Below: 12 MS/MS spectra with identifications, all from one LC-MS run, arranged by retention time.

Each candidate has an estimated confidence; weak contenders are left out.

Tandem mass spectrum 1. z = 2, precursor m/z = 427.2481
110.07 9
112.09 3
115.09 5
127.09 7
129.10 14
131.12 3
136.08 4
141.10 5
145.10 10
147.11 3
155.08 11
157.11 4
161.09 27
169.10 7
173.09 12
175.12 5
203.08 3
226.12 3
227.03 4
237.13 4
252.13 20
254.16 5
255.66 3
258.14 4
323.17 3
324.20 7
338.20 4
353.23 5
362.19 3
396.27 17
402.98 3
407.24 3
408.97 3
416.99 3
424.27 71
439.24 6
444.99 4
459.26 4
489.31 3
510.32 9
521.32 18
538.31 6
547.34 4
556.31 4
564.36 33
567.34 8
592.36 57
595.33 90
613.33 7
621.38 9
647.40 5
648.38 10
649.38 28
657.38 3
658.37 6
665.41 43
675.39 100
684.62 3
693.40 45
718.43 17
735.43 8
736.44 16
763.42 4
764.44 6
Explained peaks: 675.39 [b_7-18], 424.27 [b_4], 592.36 [b_6], 693.40 [b_7], 665.41 [a_7], 564.36 [a_6], 161.09 [y_2], 521.32 [b_5], 396.27 [a_4], 736.44 [a_8], 173.09 [int(AT)], 155.08 [int(AT-18)], 145.10 [int(AT-28)], 169.10 [int(AP)], 764.44 [b_8], 353.23 [b_3], 254.16 [b_2], 141.10 [int(AP-28)], 237.13 [b_2-17], 338.20 [b_7-18^2], 112.09 [Imm-R-17], 407.24 [b_4-17]
Suggested sequence: RPVAPATAA (0.99)
PTMs: none
Protein match: Coiled-coil domain-containing protein 71L (CCDC71L, Q8N9Z2)
Protein positions: 12-20

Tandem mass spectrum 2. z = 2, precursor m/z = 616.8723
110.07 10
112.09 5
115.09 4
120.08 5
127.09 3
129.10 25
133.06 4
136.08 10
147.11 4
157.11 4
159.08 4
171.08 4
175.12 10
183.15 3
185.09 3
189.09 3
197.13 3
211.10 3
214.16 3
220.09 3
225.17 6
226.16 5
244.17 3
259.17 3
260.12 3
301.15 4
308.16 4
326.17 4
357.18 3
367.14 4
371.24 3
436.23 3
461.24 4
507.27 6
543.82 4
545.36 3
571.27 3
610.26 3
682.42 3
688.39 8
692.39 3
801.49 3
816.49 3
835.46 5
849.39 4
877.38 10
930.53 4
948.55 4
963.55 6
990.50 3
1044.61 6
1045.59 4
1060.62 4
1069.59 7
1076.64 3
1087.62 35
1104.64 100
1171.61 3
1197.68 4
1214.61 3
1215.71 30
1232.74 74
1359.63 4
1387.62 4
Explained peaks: 1232.74 [p], 129.10 [y_1-18], 110.07 [Imm-H], 688.39 [y_5], 963.55 [y_7], 120.08 [Imm-F], 112.09 [Imm-R-17], 543.82 [b_8^2], 147.11 [y_1], 930.53 [b_7], 1076.64 [y_8], 816.49 [y_6], 545.36 [b_4], 682.42 [b_5]
Suggested sequence: RIFKHFTRK (0.90)
PTMs: none
Protein match: Protein kinase C eta type (PRKCH, P24723)
Protein positions: 149-157

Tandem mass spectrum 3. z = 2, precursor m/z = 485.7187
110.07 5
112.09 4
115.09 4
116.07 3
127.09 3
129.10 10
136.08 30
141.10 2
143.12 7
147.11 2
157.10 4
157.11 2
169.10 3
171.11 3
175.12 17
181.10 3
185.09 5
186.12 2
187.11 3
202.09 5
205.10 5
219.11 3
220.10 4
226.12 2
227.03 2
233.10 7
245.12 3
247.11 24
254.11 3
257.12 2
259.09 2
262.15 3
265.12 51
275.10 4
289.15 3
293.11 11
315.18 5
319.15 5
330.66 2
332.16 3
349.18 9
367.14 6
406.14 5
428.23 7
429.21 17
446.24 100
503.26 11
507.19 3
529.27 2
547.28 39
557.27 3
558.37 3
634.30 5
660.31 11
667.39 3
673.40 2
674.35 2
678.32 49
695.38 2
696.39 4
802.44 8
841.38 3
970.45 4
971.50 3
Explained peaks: 446.24 [y_4], 265.12 [a_2], 678.32 [y_6], 547.28 [y_5], 136.08 [Imm-Y], 429.21 [y_4-17], 175.12 [y_1], 660.31 [y_6-18], 293.11 [b_2], 349.18 [y_3], 233.10 [int(MT)], 428.23 [y_4-18], 205.10 [int(MT-28)], 406.14 [b_3-18], 185.09 [int(PS)], 275.10 [b_2-18], 112.09 [Imm-R-17], 157.10 [int(PS-28)], 245.12 [y_2-17], 841.38 [y_7], 262.15 [y_2], 332.16 [y_3-17], 507.19 [b_4-18], 529.27 [y_5-18], 330.66 [y_6-18^2], 157.11 [y_1-18]
Suggested sequence: EYMTPSSR (0.99)
PTMs: none
Protein match: E3 ubiquitin-protein ligase CBL (CBL, P22681)
Protein positions: 699-706

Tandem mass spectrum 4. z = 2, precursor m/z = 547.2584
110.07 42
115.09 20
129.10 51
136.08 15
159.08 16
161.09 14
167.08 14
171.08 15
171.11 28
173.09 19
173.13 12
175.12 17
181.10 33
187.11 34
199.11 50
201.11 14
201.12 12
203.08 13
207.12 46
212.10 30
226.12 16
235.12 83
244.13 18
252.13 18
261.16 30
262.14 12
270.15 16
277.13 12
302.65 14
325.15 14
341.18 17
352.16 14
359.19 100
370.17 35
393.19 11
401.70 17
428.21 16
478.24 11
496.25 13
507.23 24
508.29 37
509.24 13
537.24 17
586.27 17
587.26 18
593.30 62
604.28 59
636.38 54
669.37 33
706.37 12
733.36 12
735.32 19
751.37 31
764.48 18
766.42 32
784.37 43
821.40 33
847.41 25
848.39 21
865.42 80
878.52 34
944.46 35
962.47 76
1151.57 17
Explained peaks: 359.19 [y_4], 865.42 [y_9], 962.47 [y_10], 593.30 [y_6], 604.28 [int(PNGTPH)], 110.07 [Imm-H], 944.46 [y_10-18], 370.17 [int(PNGT)], 751.37 [y_8], 847.41 [y_9-18], 848.39 [y_9-17], 735.32 [b_7], 252.13 [int(PTA-18)], 244.13 [y_3-18], 341.18 [y_4-18], 270.15 [int(PTA)], 201.11 [a_2], 161.09 [y_2], 496.25 [y_5], 262.14 [y_3], 733.36 [y_8-18], 478.24 [y_5-18], 393.19 [int(GTPH)]
Suggested sequence: MPNGTPHPTAA (0.99)
PTMs: none
Protein match: KH domain-containing RNA-binding protein QKI (QKI, Q96PU8)
Protein positions: 263-273

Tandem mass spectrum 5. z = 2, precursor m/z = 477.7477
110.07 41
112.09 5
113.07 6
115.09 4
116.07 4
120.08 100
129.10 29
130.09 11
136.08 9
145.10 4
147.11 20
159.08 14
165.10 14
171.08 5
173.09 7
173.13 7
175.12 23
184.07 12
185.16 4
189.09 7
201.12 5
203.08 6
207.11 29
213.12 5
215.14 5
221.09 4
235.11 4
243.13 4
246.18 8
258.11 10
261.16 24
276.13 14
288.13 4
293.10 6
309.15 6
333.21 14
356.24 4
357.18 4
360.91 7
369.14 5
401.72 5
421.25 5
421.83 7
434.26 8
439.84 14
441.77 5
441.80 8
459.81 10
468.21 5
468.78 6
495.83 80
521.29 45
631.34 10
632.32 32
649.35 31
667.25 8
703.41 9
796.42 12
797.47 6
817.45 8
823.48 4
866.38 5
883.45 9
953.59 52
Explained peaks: 120.08 [Imm-F], 521.29 [y_5], 632.32 [y_6-17], 649.35 [y_6], 129.10 [y_1-18], 147.11 [y_1], 333.21 [y_3], 159.08 [b_2], 796.42 [y_7], 130.09 [y_1-17], 631.34 [y_6-18], 883.45 [y_8], 246.18 [y_2], 434.26 [y_4], 288.13 [b_3-18]
Suggested sequence: ASFQSTSVK (0.99)
PTMs: none
Protein match: LIM domain and actin-binding protein 1 (LIMA1, Q9UHB6)
Protein positions: 595-603

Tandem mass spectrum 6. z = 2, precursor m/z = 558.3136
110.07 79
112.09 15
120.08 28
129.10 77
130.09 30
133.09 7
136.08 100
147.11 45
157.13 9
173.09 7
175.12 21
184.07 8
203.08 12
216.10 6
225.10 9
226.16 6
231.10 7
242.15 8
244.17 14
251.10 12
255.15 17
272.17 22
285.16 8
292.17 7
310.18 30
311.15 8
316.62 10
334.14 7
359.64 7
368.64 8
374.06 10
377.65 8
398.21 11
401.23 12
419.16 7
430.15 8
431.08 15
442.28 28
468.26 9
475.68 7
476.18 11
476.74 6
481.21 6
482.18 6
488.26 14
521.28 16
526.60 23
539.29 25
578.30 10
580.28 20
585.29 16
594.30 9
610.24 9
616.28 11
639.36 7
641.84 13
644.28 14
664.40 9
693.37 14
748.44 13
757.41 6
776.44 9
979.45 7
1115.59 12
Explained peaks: 136.08 [Imm-Y], 110.07 [Imm-H], 129.10 [y_1-18], 147.11 [y_1], 130.09 [y_1-17], 310.18 [y_2], 580.28 [b_6], 693.37 [b_7], 401.23 [y_7^2], 664.40 [y_6], 242.15 [int(GAL)], 292.17 [y_2-18]
Suggested sequence: VTNHGALIYK (0.99)
PTMs: none
Protein match: E3 ubiquitin-protein ligase TRIM22 (TRIM22, Q8IYM9)
Protein positions: 459-468

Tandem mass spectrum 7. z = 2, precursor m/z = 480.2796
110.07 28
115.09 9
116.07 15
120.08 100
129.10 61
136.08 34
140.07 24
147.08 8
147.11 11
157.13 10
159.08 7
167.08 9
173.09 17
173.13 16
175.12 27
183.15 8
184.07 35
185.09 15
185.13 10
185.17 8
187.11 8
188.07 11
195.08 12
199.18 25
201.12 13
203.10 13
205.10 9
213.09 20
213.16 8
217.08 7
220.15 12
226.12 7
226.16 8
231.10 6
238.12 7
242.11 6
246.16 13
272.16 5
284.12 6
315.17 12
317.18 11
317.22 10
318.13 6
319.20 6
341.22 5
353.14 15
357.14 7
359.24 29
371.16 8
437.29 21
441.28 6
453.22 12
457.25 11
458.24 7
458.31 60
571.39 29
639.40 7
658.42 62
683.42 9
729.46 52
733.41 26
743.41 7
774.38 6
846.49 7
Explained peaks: 658.42 [y_6], 458.31 [y_4], 729.46 [y_7], 571.39 [y_5], 359.24 [y_3], 175.12 [y_1], 213.09 [b_2-18], 203.10 [a_2], 246.16 [y_2], 371.16 [b_4-18], 284.12 [b_3-18], 231.10 [b_2], 441.28 [y_4-17], 272.16 [int(ASL)]
Suggested sequence: ETASLVIAR (0.99)
PTMs: none
Protein match: Partitioning defective 3 homolog B (PARD3B, Q8TEW8)
Protein positions: 460-468

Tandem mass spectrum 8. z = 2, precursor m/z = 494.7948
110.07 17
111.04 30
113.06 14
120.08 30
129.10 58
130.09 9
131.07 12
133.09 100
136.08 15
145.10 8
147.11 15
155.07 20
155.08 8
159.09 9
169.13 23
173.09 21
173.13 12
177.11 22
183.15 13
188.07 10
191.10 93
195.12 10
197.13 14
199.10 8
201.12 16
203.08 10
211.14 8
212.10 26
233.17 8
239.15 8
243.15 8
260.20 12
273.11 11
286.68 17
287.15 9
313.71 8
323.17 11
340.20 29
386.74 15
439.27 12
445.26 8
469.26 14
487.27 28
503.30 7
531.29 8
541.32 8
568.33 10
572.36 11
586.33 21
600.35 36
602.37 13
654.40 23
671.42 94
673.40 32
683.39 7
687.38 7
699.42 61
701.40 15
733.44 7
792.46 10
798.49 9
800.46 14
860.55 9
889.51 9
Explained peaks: 671.42 [a_6], 191.10 [y_2], 699.42 [b_6], 600.35 [int(PNKFL)], 120.08 [Imm-F], 340.20 [int(PNK)], 487.27 [int(PNKF)], 169.13 [a_2], 173.09 [y_2-18], 586.33 [b_5], 197.13 [b_2], 439.27 [b_4], 568.33 [b_5-18], 792.46 [y_7], 798.49 [b_7], 889.51 [y_8], 445.26 [y_8^2], 503.30 [int(NKFL)]
Suggested sequence: VPNKFLVTA (0.99)
PTMs: none
Protein match: Alpha- and gamma-adaptin-binding protein p34 (AAGAB, Q6PD74)
Protein positions: 63-71

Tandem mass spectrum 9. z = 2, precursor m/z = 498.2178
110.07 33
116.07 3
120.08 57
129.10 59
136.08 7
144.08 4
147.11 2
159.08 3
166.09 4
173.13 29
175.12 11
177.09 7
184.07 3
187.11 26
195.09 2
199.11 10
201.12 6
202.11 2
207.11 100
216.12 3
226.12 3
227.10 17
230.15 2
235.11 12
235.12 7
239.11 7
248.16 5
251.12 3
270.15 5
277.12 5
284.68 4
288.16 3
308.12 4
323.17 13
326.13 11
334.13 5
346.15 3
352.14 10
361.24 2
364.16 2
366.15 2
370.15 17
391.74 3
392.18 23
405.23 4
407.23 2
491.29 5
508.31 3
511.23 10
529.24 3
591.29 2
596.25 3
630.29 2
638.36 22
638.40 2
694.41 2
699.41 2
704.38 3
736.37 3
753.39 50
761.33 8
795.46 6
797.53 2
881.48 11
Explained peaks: 207.11 [a_2], 120.08 [Imm-F], 110.07 [Imm-H], 392.18 [y_3], 370.15 [int(MTH)], 235.11 [b_2], 352.14 [int(MTH-18)], 511.23 [y_4-18], 761.33 [y_6], 277.12 [y_2-18], 166.09 [y_1], 346.15 [int(HPE-18)], 529.24 [y_4], 364.16 [int(HPE)], 366.15 [b_3], 630.29 [y_5]
Suggested sequence: SFMTHPEF (0.99)
PTMs: none
Protein match: Plasma membrane calcium-transporting ATPase 4 (ATP2B4, P23634)
Protein positions: 1165-1172

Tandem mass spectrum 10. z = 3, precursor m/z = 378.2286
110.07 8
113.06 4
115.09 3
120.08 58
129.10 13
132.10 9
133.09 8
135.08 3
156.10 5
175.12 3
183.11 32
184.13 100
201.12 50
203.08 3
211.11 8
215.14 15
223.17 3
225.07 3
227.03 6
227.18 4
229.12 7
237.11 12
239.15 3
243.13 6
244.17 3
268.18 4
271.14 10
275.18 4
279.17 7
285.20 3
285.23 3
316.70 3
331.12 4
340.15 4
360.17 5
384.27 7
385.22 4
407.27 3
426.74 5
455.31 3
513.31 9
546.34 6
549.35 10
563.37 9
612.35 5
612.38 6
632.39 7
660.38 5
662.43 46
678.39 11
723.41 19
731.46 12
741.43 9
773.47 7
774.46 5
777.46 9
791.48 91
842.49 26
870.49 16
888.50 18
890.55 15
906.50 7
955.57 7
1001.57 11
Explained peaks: 791.48 [y_6], 120.08 [Imm-F], 662.43 [y_5], 890.55 [y_7], 215.14 [a_2], 1001.57 [b_8], 563.37 [y_4], 132.10 [y_1], 513.31 [int(EVRK)], 773.47 [y_6-18], 384.27 [int(VRK)], 279.17 [y_2], 243.13 [b_2], 546.34 [y_4-17], 385.22 [int(EVR)], 407.27 [y_3]
Suggested sequence: IEVEVRKFL (0.99)
PTMs: none
Protein match: Nucleolar protein 11 (NOL11, Q9H8H0)
Protein positions: 413-421

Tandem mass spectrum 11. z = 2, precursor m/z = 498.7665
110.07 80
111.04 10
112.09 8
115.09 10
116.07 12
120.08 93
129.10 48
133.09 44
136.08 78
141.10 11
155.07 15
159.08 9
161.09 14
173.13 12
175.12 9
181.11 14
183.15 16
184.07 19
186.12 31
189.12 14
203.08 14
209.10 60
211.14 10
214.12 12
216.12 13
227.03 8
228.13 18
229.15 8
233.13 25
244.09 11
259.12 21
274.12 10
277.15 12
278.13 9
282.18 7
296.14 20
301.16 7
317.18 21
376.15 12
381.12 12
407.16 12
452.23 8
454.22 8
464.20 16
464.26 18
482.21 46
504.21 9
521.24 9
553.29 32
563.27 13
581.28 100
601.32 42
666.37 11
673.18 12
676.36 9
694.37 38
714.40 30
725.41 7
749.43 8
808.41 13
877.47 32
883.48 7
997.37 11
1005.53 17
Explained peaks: 581.28 [b_5], 110.07 [Imm-H], 209.10 [b_2], 482.21 [b_4], 694.37 [b_6], 553.29 [a_5], 296.14 [b_3], 464.20 [b_4-18], 181.11 [a_2], 189.12 [y_2], 808.41 [b_7], 563.27 [b_5-18], 666.37 [a_6], 676.36 [b_6-18], 278.13 [b_3-18], 454.22 [a_4]
Suggested sequence: HASWVLNVA (0.99)
PTMs: none
Protein match: Superkiller complex protein 8 (SKIC8, Q9GZS3)
Protein positions: 231-239

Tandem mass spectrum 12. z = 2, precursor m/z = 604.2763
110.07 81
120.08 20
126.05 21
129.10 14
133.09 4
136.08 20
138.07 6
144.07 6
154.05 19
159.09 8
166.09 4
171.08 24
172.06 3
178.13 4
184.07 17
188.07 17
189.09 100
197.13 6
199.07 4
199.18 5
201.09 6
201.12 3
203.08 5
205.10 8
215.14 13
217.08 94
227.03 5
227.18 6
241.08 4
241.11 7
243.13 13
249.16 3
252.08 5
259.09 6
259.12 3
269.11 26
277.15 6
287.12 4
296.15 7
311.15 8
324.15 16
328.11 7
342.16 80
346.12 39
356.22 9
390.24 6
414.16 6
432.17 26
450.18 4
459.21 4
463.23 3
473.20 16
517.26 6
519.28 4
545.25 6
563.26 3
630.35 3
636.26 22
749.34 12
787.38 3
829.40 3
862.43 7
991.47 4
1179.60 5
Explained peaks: 189.09 [a_2], 217.08 [b_2], 110.07 [Imm-H], 342.16 [y_2], 346.12 [b_3], 269.11 [int(MH)], 432.17 [int(YMH)], 636.26 [y_4], 136.08 [Imm-Y], 324.15 [y_2-18], 473.20 [y_3], 215.14 [int(EL-28)], 243.13 [int(EL)], 749.34 [y_5], 356.22 [int(ELI)], 205.10 [y_1], 159.09 [Imm-W], 328.11 [b_3-18], 241.11 [int(MH-28)], 862.43 [y_6], 259.09 [int(EE)], 545.25 [int(IYMH)], 277.15 [int(IY)], 227.18 [int(LI)], 390.24 [int(LIY)], 199.18 [int(LI-28)], 199.07 [b_2-18], 459.21 [b_4], 241.08 [int(EE-18)], 991.47 [y_7], 519.28 [int(ELIY)], 249.16 [int(IY-28)]
Suggested sequence: SEELIYMHW (0.99)
PTMs: none
Protein match: Putative phospholipase B-like 2 (PLBD2, Q8NHP8)
Protein positions: 126-134

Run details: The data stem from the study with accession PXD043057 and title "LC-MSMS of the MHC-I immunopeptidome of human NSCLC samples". The biological material was derived from Homo sapiens. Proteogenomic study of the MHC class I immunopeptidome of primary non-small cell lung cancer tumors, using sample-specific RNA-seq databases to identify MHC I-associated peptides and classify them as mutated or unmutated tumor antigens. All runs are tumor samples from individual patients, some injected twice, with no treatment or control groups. Sample conditions: material: lung tumor tissue; clinical group: non-small cell lung carcinoma; extract: MHC class I immunoprecipitation (W6/32), eluted peptides. Data were acquired on peptides that had not been treated with a protease. Instrument for these spectra: orbitrap.